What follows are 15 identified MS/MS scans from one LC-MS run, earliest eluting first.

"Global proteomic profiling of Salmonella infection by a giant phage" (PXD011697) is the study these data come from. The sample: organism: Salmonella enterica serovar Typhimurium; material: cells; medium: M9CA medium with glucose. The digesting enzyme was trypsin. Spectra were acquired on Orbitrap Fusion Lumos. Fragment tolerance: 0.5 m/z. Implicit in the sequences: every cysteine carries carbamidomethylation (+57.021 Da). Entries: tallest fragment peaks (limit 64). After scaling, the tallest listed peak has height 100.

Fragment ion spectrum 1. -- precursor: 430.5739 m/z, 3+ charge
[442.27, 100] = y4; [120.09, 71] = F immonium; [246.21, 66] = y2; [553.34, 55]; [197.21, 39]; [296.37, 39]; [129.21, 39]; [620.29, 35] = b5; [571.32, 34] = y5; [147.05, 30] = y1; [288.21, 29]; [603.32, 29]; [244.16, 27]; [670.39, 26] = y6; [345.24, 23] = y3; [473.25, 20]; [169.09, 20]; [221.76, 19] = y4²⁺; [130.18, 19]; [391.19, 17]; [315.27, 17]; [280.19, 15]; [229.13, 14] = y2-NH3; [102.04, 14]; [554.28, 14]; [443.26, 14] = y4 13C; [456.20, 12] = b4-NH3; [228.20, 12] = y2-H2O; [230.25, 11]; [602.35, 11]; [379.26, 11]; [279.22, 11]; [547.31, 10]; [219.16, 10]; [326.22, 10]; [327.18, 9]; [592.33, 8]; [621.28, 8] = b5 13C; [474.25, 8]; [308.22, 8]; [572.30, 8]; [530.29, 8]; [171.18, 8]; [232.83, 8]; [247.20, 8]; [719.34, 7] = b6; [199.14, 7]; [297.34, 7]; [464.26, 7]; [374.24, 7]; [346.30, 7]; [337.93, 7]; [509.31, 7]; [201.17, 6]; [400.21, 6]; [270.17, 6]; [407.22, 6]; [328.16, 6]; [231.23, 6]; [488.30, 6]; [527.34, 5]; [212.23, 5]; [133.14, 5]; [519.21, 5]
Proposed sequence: TKDQFVEPVVK
Certainty: 0.99
Mods: none; Chemical formula: C59H96N14O18; Theoretical neutral mass: 1288.7027 Da; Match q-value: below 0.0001

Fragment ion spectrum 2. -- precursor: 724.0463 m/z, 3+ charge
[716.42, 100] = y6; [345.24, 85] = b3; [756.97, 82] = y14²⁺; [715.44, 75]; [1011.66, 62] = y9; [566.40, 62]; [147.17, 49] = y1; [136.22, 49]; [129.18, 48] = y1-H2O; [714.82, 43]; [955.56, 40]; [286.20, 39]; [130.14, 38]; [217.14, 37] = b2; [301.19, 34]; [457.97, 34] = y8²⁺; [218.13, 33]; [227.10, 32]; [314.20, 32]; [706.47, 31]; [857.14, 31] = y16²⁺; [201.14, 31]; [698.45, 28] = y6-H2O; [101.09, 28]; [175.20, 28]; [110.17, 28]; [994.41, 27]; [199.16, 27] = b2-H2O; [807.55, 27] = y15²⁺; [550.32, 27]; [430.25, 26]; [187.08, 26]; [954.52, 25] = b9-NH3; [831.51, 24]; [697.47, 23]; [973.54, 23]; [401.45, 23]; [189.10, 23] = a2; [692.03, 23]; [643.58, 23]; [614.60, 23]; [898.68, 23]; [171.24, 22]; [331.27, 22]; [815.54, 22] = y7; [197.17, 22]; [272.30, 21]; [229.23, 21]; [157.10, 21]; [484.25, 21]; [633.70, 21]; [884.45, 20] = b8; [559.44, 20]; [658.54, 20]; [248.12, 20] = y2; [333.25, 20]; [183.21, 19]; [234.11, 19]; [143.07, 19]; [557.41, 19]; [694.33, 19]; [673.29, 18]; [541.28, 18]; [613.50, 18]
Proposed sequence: SEQIVTPESSTPVVPNKETK
Certainty: 0.99
Mods: none; Chemical formula: C93H156N24O35; Theoretical neutral mass: 2169.1165 Da; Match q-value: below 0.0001

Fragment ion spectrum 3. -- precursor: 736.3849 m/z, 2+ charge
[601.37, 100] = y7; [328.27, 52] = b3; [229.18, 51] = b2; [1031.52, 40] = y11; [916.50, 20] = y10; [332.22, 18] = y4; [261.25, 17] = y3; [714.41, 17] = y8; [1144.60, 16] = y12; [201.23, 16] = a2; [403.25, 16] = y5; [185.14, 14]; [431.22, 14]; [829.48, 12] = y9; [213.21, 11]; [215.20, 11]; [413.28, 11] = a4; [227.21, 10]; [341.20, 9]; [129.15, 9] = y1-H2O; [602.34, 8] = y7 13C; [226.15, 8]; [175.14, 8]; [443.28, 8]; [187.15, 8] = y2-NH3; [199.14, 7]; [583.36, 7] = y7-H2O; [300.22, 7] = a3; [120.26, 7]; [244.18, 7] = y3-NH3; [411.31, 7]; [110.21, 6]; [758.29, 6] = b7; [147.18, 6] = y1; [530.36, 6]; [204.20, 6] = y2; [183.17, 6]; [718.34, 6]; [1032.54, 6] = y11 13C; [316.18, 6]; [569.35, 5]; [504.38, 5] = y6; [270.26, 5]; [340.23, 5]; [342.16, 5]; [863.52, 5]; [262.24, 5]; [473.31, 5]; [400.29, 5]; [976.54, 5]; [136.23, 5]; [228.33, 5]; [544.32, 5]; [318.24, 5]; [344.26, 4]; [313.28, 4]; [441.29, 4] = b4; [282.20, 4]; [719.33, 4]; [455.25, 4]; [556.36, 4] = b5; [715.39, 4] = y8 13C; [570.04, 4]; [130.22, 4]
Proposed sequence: IDVLDSDIPTAAGGK
Certainty: 0.99
Mods: none; Chemical formula: C63H106N16O24; Theoretical neutral mass: 1470.7566 Da; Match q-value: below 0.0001

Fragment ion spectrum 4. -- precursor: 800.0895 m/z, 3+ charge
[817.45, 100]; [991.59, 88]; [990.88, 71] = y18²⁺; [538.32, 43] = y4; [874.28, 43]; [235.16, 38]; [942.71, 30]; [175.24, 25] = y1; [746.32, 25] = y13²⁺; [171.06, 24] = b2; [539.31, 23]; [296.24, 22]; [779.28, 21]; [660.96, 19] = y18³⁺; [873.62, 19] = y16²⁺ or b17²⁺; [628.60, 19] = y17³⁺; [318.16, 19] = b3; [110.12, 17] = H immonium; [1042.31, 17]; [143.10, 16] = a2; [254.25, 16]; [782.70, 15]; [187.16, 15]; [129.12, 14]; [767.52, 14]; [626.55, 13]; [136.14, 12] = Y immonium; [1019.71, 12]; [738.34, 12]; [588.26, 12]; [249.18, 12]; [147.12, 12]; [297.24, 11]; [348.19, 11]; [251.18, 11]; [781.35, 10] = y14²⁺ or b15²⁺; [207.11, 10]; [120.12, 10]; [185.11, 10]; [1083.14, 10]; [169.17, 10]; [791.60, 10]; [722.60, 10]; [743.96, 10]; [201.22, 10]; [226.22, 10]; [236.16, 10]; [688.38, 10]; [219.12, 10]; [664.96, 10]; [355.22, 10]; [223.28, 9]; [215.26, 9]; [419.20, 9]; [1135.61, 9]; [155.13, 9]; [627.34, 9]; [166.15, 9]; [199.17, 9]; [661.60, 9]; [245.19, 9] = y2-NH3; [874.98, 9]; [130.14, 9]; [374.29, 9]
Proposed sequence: VAM[Oxidation]TPHIAAVTRPAEAIDYISR
Certainty: 0.90
Mods: oxidation on M3; Chemical formula: C105H172N30O32S; Theoretical neutral mass: 2397.2475 Da; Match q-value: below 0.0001

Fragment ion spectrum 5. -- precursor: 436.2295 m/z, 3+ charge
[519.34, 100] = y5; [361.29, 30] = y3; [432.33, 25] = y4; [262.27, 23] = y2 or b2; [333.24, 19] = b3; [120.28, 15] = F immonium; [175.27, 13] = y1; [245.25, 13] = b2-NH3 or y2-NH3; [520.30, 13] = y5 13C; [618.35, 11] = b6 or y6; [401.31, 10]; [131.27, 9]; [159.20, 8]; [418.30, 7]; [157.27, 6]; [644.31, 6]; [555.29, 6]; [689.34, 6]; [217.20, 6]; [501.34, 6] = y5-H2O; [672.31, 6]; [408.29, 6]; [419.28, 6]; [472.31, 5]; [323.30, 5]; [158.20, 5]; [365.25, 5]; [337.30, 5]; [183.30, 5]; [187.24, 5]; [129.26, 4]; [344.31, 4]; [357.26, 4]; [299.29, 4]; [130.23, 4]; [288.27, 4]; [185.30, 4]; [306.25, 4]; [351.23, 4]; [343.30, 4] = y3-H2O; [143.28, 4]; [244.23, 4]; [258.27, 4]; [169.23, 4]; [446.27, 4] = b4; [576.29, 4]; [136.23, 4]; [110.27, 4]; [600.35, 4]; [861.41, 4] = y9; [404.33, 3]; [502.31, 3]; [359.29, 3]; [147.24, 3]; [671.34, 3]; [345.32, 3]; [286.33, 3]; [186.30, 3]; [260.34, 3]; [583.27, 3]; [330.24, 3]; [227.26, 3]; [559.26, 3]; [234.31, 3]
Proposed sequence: FNAIGDAVSAVSR
Certainty: 0.98
Mods: none; Chemical formula: C56H91N17O19; Theoretical neutral mass: 1305.6677 Da; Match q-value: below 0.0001

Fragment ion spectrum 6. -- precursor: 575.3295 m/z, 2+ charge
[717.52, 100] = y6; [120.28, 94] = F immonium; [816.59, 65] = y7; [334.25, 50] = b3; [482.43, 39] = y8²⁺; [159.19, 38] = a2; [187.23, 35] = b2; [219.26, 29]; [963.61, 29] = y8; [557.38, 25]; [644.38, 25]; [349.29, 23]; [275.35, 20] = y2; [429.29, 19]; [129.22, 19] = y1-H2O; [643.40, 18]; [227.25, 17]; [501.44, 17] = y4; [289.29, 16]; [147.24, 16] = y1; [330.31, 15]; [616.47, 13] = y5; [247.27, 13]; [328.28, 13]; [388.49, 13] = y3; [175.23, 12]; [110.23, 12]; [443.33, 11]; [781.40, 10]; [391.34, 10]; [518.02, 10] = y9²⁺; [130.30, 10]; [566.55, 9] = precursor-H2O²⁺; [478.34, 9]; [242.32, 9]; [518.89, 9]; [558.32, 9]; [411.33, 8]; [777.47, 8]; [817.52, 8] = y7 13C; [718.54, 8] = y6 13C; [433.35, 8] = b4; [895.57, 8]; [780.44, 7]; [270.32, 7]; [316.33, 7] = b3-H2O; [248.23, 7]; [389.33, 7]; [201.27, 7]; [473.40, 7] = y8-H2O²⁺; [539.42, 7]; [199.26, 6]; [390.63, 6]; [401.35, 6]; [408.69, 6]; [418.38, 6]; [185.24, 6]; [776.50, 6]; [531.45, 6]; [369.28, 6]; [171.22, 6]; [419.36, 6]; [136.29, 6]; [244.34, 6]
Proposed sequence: DAFVTDLLKK
Certainty: 0.99
Mods: none; Chemical formula: C53H88N12O16; Theoretical neutral mass: 1148.6441 Da; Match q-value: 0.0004

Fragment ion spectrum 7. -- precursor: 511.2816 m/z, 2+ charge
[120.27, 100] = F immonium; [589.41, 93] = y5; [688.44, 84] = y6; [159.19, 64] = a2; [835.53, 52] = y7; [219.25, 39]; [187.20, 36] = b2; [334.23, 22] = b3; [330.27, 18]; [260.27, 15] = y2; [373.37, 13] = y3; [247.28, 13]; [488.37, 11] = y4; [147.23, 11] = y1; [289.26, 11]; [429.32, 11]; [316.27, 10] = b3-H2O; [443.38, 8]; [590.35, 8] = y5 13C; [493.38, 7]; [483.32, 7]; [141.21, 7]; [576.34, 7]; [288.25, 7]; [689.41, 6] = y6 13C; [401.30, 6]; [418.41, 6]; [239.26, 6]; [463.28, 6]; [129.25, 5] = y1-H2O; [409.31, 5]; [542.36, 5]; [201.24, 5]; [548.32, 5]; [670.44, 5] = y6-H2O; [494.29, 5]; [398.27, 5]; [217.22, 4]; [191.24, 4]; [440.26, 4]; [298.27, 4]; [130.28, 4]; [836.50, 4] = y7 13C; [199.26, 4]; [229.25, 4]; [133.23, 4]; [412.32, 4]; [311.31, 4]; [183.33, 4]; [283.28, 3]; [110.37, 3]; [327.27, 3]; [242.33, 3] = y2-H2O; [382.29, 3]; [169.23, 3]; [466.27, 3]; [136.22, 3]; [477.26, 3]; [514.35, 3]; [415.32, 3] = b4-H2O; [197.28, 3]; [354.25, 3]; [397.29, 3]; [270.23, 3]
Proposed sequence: DAFVTDLLK
Certainty: 0.99
Mods: none; Chemical formula: C47H76N10O15; Theoretical neutral mass: 1020.5492 Da; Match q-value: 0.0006

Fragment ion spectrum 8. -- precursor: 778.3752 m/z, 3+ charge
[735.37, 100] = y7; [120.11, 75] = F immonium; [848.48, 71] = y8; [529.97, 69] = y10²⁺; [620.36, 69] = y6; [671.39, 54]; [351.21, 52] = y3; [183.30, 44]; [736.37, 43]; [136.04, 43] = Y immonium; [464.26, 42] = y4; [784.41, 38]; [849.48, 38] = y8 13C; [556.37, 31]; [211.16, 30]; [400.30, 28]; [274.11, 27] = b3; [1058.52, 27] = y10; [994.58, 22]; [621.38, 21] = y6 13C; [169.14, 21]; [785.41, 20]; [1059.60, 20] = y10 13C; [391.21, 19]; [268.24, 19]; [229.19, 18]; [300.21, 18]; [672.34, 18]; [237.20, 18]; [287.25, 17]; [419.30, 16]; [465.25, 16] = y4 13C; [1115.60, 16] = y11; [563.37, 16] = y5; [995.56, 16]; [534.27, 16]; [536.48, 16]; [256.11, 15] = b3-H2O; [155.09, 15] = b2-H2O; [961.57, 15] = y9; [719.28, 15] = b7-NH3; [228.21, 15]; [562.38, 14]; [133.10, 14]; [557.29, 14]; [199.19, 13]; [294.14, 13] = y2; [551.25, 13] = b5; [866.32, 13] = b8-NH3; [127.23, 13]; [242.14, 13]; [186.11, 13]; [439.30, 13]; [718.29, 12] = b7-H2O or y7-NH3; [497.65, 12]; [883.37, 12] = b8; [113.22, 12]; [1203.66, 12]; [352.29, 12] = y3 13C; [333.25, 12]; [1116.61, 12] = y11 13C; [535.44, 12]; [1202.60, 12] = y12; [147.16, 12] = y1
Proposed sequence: GDTYNGQFFTSGPLIDGVLGM[Oxidation]K
Certainty: 0.99
Mods: oxidation on M21; Chemical formula: C104H157N25O34S; Theoretical neutral mass: 2332.1045 Da; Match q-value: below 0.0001

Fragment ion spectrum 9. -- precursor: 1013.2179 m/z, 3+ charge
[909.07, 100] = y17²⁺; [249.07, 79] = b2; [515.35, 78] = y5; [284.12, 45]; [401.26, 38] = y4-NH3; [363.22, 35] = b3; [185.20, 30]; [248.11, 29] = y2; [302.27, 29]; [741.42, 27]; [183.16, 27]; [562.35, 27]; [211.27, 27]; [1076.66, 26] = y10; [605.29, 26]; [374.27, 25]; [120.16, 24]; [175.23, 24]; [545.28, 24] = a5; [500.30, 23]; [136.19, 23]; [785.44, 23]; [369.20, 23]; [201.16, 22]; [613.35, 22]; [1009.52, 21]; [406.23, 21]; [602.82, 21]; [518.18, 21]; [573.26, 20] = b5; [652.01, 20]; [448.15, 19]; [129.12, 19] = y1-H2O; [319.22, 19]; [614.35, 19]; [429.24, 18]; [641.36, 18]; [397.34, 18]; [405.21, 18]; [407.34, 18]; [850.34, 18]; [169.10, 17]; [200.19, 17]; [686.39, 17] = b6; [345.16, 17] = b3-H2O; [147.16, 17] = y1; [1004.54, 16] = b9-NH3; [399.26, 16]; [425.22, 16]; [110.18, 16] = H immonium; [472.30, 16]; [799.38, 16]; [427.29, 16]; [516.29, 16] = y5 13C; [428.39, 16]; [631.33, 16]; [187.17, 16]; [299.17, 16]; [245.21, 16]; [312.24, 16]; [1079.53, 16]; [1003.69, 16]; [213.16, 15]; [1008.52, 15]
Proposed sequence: M[Oxidation]TNPLLTSFSLPPFSAIKPEHVVPAVTK
Certainty: 0.90
Mods: oxidation on M1; Chemical formula: C141H225N33O39S; Theoretical neutral mass: 3036.6358 Da; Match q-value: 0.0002

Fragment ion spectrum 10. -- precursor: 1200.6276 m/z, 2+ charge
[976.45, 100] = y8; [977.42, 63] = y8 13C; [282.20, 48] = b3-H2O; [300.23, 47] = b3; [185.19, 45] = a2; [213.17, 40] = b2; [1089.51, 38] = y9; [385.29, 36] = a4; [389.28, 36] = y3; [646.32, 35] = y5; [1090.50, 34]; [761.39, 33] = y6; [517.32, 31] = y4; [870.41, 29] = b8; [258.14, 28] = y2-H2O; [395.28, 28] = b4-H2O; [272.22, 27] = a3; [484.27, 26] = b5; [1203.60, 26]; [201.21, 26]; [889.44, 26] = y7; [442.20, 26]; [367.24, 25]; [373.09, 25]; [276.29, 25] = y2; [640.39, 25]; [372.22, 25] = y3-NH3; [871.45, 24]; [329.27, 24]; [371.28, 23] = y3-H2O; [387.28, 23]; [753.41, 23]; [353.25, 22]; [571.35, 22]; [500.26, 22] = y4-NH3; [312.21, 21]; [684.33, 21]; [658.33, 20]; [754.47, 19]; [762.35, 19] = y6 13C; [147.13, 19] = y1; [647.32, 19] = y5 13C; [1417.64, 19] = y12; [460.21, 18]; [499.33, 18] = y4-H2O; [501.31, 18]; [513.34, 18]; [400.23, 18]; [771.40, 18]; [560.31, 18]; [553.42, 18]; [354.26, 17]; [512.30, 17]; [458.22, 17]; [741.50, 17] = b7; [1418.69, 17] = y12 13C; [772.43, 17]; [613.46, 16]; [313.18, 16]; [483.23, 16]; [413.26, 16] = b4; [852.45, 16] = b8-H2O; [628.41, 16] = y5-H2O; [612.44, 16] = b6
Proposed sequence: LVSLAQEEISQLLSQDEQLEK
Certainty: 0.99
Mods: none; Chemical formula: C103H174N26O39; Theoretical neutral mass: 2399.2431 Da; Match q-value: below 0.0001

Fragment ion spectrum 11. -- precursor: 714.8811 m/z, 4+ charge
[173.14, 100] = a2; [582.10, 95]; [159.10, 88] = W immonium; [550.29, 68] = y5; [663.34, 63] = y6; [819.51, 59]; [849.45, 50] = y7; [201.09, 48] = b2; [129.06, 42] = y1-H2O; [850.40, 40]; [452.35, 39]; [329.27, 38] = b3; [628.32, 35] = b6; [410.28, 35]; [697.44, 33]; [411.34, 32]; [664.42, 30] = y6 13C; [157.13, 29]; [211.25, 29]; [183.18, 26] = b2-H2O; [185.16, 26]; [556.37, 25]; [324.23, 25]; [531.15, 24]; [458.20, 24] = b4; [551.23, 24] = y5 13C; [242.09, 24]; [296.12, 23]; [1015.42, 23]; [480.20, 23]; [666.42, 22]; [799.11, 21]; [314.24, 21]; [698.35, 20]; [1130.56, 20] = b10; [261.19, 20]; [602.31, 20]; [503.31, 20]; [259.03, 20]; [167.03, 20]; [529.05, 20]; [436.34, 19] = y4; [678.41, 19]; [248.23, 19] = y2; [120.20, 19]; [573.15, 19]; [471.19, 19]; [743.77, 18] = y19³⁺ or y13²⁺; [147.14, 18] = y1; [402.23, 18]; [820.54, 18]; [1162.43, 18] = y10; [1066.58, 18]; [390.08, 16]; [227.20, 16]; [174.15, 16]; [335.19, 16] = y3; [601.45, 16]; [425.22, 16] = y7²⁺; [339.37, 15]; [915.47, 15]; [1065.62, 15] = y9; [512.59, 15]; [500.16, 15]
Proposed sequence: SLQEAVMEEIIKPILPSEWLNTSTK
Certainty: 0.99
Mods: none; Chemical formula: C128H210N30O41S; Theoretical neutral mass: 2855.4990 Da; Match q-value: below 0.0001

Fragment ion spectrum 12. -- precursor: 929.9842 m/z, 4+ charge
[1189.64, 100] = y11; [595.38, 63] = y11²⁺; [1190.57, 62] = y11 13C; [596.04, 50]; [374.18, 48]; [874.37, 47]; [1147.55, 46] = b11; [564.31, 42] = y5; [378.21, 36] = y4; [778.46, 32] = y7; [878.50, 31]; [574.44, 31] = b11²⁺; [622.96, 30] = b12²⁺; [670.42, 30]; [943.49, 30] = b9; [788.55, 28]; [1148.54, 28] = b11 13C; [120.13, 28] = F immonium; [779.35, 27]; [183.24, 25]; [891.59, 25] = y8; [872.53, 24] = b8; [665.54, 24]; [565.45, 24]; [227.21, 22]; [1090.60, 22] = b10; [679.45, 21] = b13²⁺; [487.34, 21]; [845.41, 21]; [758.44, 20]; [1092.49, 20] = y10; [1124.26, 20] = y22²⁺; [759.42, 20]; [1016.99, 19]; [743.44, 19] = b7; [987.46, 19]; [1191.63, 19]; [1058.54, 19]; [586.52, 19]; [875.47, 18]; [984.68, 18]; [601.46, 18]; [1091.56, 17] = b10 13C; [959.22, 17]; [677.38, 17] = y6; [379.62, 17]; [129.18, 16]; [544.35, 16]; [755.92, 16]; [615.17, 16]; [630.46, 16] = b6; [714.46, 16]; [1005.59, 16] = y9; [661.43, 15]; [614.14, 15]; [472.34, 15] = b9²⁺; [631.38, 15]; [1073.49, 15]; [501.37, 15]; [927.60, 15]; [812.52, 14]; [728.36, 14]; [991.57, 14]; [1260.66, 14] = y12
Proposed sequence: KASQNTIEAFGPLLPEFLGGSADLAPSNLTLWSGSK
Certainty: 0.99
Mods: none; Chemical formula: C168H262N42O53; Theoretical neutral mass: 3715.9097 Da; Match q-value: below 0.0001

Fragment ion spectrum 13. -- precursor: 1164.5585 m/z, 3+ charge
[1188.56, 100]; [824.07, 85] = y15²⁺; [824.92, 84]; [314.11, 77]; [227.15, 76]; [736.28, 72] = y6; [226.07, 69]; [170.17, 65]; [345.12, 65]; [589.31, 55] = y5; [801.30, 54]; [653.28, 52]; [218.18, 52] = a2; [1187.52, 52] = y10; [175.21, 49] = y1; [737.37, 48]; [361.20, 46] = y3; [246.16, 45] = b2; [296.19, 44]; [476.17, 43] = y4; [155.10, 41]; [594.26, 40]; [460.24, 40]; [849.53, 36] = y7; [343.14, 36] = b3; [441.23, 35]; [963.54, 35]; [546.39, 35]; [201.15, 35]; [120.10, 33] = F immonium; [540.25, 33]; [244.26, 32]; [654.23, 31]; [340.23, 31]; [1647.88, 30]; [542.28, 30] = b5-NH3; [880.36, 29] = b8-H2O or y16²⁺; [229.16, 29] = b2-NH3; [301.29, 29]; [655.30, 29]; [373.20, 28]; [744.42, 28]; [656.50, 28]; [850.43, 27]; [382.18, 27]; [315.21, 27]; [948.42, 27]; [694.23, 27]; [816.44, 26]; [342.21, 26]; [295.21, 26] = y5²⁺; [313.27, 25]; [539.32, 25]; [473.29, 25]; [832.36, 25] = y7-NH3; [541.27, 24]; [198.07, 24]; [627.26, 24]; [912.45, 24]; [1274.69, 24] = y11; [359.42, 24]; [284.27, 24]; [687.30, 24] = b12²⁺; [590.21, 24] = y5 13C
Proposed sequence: NMPESPEIFEQAMNNLPGAFSPQLLFLDADR
Certainty: 0.90
Mods: none; Chemical formula: C155H235N39O49S2; Theoretical neutral mass: 3490.6537 Da; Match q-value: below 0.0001

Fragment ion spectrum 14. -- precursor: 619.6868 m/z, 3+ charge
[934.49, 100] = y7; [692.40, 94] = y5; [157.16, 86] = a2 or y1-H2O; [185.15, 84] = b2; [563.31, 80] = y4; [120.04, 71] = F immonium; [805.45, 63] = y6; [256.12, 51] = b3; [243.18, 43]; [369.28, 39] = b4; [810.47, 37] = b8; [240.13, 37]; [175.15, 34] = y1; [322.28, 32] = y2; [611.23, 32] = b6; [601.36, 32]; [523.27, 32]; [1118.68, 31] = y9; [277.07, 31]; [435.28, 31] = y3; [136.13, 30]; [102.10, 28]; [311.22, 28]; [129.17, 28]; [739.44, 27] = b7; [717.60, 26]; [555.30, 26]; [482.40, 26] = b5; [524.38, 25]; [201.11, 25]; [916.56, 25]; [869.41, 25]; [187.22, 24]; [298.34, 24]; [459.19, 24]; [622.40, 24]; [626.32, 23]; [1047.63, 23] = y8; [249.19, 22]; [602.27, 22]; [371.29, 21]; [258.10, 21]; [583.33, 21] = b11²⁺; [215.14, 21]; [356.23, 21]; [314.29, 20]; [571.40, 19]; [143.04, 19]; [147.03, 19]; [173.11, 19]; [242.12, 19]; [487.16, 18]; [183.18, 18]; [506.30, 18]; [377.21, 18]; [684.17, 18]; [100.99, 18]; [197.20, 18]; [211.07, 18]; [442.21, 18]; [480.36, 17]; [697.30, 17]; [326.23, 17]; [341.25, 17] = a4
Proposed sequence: ALALLEQAIEIEQLFR
Certainty: 0.99
Mods: none; Chemical formula: C85H141N21O25; Theoretical neutral mass: 1856.0407 Da; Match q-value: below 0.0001

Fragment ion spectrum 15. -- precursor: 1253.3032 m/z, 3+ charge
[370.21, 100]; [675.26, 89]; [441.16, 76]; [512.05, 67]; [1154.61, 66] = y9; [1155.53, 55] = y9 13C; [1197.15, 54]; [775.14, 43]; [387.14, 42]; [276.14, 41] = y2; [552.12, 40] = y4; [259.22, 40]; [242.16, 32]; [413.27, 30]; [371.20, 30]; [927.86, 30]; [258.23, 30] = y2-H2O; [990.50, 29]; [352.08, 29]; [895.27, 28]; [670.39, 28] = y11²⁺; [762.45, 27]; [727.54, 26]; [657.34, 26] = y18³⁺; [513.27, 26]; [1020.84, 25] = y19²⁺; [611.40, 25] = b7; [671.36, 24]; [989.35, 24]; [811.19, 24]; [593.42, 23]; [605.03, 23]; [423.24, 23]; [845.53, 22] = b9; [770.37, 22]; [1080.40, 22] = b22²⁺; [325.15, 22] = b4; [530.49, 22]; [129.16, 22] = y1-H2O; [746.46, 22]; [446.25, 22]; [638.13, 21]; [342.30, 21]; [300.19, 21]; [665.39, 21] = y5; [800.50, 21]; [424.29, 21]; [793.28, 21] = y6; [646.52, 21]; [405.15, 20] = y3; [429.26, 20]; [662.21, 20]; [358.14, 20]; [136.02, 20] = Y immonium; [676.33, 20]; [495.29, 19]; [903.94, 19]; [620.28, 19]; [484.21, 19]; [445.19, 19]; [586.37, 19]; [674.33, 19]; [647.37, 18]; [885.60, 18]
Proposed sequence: VAPGSQAAYSNLAFDLLADALATASGKPYTQLFEEK
Certainty: 0.90
Mods: none; Chemical formula: C170H261N41O55; Theoretical neutral mass: 3756.8887 Da; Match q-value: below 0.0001